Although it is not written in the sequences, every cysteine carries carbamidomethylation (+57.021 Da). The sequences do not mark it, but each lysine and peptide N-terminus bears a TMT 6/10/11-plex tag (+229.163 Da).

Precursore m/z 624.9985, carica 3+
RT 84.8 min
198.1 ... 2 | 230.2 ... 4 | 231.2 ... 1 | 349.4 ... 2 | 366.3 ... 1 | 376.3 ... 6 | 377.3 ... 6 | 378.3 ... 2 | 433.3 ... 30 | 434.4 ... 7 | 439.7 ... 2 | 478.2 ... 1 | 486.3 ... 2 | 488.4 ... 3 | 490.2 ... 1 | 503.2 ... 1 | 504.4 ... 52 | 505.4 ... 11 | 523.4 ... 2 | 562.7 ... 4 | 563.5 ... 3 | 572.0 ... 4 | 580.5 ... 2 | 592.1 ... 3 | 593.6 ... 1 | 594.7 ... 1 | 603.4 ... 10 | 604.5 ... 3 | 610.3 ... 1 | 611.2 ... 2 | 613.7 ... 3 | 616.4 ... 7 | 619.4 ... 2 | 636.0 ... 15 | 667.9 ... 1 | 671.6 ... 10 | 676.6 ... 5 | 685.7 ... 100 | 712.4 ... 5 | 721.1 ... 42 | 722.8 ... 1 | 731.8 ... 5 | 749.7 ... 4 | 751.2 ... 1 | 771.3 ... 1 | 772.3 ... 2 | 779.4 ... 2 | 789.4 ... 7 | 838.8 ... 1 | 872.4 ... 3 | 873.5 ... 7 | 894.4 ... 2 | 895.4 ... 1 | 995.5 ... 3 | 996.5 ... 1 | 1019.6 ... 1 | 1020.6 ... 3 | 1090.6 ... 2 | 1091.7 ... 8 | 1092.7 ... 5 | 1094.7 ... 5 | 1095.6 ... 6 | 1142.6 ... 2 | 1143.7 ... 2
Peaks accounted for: 376.3 is y1, 433.3 is y2, 504.4 is y3, 603.4 is y4, 1094.7 is y8, 616.4 is b4, 894.4 is b6, 995.5 is b7, 1142.6 is b8, 572.0 is b8++, 636.0 is b9++, 685.7 is b10++, 721.1 is b11++, 434.4 is y2 13C, 505.4 is y3 13C, 604.5 is y4 13C, 895.4 is b6 13C, 996.5 is b7 13C, 1143.7 is b8 13C
Assignment: LTGDYDTM(+15.99)QVAGK
Assignment confidence: high
Mods: oxidation on M8; Formula: C75[13C]8H135N17[15N]2O27S; Matched intensity: 69%; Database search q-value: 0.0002; Source protein: 60S ribosomal protein L25 (PAPYR_9730, A0ABQ8UET1); Order taken from the database: L1-D4

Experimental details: Sample origin: Paratrimastix pyriformis. The sample was digested using trypsin. Mass spectrometer Orbitrap Fusion, fragmentation CID. Fragment masses are of low resolution, good to about 0.5 m/z.